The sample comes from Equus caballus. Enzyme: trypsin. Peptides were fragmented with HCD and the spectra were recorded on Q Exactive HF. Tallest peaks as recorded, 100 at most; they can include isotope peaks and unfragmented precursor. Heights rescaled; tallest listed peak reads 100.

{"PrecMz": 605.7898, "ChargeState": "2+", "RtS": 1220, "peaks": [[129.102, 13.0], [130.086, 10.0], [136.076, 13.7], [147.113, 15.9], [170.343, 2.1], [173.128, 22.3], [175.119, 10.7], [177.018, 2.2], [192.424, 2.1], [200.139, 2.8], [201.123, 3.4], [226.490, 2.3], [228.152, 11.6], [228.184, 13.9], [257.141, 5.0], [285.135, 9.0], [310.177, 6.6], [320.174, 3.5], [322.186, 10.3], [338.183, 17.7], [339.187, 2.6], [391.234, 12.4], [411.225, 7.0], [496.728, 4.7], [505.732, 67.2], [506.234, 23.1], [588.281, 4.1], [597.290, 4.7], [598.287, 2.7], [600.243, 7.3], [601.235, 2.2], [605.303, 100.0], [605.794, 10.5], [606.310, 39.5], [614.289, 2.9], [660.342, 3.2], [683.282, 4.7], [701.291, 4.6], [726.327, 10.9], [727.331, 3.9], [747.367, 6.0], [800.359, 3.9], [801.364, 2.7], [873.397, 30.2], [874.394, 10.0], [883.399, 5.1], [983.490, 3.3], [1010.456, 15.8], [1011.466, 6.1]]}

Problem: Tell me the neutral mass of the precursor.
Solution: A neutral mass of 1209.565 Da follows from (m/z − 1.00728) × 2.

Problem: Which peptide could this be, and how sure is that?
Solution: {"TVHFEADTYK": "secure, 99%"}

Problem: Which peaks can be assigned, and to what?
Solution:
- y1-H2O, 129.10
- y1-NH3, 130.09
- imm Y, 136.08
- y1, 147.11
- a2, 173.13
- b2, 201.12
- HF-CO internal, 257.14
- HF internal, 285.14
- y2, 310.18
- b3-H2O, 320.17
- b3, 338.18
- b3 isotope, 339.19
- y3, 411.23
- y8-H2O 2+, 496.73
- y8 2+, 505.73
- y8 2+ isotope, 506.23
- y5, 597.29
- parent 2+, 605.79
- b5, 614.29
- y6, 726.33
- y6 isotope, 727.33
- b7, 800.36
- b7 isotope, 801.36
- y7, 873.40
- y7 isotope, 874.39
- b8-H2O, 883.40
- y8, 1010.46
- y8 isotope, 1011.47

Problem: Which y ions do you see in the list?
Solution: y1, y2, y3, y5, y6, y7 and y8.